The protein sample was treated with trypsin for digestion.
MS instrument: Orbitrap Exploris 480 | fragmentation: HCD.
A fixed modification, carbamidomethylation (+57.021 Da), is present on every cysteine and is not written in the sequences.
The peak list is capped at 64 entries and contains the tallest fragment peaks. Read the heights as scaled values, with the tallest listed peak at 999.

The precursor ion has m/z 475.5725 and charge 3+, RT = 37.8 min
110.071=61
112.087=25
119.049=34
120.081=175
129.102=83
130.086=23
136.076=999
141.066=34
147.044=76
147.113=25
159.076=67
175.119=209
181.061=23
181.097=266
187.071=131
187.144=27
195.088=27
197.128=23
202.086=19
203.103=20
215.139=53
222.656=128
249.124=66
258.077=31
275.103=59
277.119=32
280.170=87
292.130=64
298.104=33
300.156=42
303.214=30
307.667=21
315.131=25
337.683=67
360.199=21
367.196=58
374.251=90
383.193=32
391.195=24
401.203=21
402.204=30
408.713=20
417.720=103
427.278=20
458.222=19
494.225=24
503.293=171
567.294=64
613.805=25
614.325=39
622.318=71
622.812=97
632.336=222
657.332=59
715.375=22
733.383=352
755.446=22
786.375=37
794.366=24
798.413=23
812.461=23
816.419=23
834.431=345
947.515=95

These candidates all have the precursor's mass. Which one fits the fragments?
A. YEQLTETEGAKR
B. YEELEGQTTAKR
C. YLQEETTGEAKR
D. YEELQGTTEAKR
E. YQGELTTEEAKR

E. Matches among the b and y ions: 3 for A, 3 for B, 4 for C, 4 for D and 12 for E.

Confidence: 0.99
Matched peaks:
imm(Y)	136.076
y(6)	733.383
y(7)	834.431
y(5)	632.336
y(1)	175.119
y(4)	503.293
int. GE	187.071
y(7)^2+	417.720
y(11)-17^2+	622.812
y(8)	947.515
y(3)	374.251
y(11)-18^2+	622.318
int. GE-28	159.076
b(2)	292.130
y(10)^2+	567.294
b(2)-17	275.103
y(6)^2+	367.196
int. LT	215.139
int. GEL	300.156
y(5)-18	614.325
y(2)	303.214
int. LT-28	187.144
imm(R-17)	112.087
int. QGE	315.131
y(7)-18	816.419
int. LT-18	197.128
y(6)-18	715.375
y(5)-18^2+	307.667
int. GELT	401.203
int. TT	203.103
y(7)-18^2+	408.713
int. EEAK	458.222